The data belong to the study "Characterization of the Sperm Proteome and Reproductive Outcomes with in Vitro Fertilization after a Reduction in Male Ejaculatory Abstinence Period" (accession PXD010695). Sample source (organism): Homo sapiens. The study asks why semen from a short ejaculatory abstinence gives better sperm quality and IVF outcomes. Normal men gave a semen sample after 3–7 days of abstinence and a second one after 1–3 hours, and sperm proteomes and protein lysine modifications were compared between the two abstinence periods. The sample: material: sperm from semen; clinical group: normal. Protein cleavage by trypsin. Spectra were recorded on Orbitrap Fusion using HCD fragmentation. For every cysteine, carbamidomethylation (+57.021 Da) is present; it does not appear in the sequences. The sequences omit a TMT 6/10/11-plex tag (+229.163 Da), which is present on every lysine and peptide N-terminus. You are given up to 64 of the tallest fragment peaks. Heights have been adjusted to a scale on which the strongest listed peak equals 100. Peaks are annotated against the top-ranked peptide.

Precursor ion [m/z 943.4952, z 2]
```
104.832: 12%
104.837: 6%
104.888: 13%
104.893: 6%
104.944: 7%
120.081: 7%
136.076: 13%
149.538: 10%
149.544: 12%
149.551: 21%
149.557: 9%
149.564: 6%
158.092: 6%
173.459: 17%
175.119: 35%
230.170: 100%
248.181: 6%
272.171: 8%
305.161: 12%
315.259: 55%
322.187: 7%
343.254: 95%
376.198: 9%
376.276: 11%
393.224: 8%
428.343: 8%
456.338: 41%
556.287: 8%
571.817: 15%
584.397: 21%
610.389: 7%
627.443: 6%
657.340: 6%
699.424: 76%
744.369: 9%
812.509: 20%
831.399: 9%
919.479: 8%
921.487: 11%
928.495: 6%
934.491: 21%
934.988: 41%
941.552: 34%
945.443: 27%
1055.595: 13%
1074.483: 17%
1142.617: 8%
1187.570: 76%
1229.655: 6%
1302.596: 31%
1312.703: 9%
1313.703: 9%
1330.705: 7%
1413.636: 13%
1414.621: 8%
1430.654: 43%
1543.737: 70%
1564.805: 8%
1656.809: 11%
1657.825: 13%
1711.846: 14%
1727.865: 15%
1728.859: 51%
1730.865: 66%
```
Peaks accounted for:
y1 +R	175.12
y2 +F	322.19
y3 +A	393.22
y4 +Y	556.29
y5 +T	657.34
y6 +S	744.37
y7 +S	831.40
y8 +N	945.44
y9 +E	1074.48
y10 +L	1187.57
y11 +D	1302.60
y12 +Q	1430.65
y13 +I	1543.74
b1 +I	343.25
b2 +I	456.34
b3 +Q	584.40
b4 +D	699.42
b5 +L	812.51
b6 +E	941.55
b7 +N	1055.60
b8 +S	1142.62
b9 +S	1229.66
b10 +T	1330.71
b12 +YA	1564.81
y1-NH3	158.09
y2-NH3	305.16
y3-NH3	376.20
y12-NH3	1413.64
b10-H2O	1312.70
a1	315.26
a2	428.34
p-H2O^2	934.49
p-NH3^2	934.99
immonium F	120.08
immonium Y	136.08
intact tag	230.17
b10-H2O iso1	1313.70
Proposed peptide: IIQDLENSSTYAFR
Certainty: 99%
Mods: only the fixed ones
Elemental formula: C81[13C]4H133N20[15N]O27
Theoretical neutral mass: 1884.9784 Da
Taxon: Homo sapiens
Order not fixed by the main ion series: none